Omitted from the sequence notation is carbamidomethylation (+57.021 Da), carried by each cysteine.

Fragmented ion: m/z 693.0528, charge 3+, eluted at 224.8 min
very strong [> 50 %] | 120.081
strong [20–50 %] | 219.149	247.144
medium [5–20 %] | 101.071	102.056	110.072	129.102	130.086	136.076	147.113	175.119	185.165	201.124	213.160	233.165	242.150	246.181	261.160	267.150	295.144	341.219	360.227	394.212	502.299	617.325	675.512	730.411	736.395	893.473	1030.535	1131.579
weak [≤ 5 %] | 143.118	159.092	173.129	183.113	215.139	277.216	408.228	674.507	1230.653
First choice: VFFLVLQVTHYLDAGQVK (confident, 99%)
Modifications: none
Chemical formula: C100H153N23O25
Theoretical neutral mass: 2076.1408 Da
Matched intensity: 92%
Bond coverage: 12 of 17
Protein: MAU2 chromatid cohesion factor homolog (MAU2, Q9Y6X3)
Species: Homo sapiens
Order not fixed by the main ion series: V1-F2, L4-V5, L6-Q7, A14-Q16
Marked peaks: 101.071 [immonium Q] | 110.072 [immonium H] | 120.081 [immonium F] | 129.102 [y1-H2O] | 130.086 [y1-NH3] | 136.076 [immonium Y] | 147.113 [y1] | 173.129 [internal VT-CO] | 183.113 [internal VT-H2O] | 185.165 [internal LV-CO] | 201.124 [internal VT] | 213.160 [internal LV] | 219.149 [a2] | 233.165 [internal FL-CO] | 242.150 [internal LQ] | 246.181 [y2] | 247.144 [b2] | 261.160 [internal FL] | 267.150 [internal FF-CO] | 295.144 [internal FF] | 341.219 [internal VLQ] | 360.227 [internal FLV] | 394.212 [b3] | 408.228 [internal FFL] | 502.299 [y5] | 617.325 [y6] | 730.411 [y7] | 736.395 [y13^2+] | 893.473 [y8] | 1030.535 [y9] | 1131.579 [y10] | 1230.653 [y11]

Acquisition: Organism(s): Homo sapiens. Conditions of this sample: material: peripheral blood mononuclear cells; treatment: untreated control; extract: nuclear proteins; method: Q Exactive LC-MS/MS. The proteins had been digested by trypsin. Acquired with HCD fragmentation.